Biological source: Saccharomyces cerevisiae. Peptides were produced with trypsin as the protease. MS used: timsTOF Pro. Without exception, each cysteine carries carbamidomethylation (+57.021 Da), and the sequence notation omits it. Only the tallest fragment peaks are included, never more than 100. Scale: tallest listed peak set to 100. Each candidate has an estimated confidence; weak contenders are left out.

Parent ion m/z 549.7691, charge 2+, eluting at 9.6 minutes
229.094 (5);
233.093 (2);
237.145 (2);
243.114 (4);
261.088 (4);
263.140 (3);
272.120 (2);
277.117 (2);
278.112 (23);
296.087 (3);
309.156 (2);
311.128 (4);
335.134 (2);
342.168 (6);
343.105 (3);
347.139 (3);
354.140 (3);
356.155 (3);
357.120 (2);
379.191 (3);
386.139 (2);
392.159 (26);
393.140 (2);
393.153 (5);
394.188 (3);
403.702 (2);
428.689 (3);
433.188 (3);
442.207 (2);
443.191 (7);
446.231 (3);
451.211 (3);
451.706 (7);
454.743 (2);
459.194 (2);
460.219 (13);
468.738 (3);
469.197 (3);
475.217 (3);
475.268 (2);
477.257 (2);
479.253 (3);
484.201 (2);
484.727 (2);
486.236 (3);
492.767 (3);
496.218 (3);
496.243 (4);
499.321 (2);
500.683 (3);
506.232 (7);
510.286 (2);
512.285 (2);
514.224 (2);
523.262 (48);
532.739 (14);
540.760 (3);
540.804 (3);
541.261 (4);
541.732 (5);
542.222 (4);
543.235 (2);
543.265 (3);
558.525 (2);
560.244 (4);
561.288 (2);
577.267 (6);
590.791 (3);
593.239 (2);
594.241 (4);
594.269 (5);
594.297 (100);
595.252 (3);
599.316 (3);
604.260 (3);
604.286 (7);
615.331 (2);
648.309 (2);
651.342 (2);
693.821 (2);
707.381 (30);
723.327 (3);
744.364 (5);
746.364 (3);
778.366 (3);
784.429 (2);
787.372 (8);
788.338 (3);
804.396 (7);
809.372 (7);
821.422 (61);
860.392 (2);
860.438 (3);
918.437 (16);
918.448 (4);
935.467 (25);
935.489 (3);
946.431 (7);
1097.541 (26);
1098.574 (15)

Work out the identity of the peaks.
ion	m/z
y4	523.262
y5 +A	594.297
y6 +L	707.381
y7 +N	821.422
y8 +N	935.467
b2 +YN	278.112
b3 +N	392.159
y4-NH3	506.232
y5-NH3	577.267
y7-NH3	804.396
b2-NH3	261.088
precursor-H2O²⁺	540.760
internal NN	229.094
precursor-H2O²⁺ M+1	541.261

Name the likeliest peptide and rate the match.
YNNLAYNAR
Est. probability: 0.99

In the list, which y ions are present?
y4, y5, y6, y7 and y8.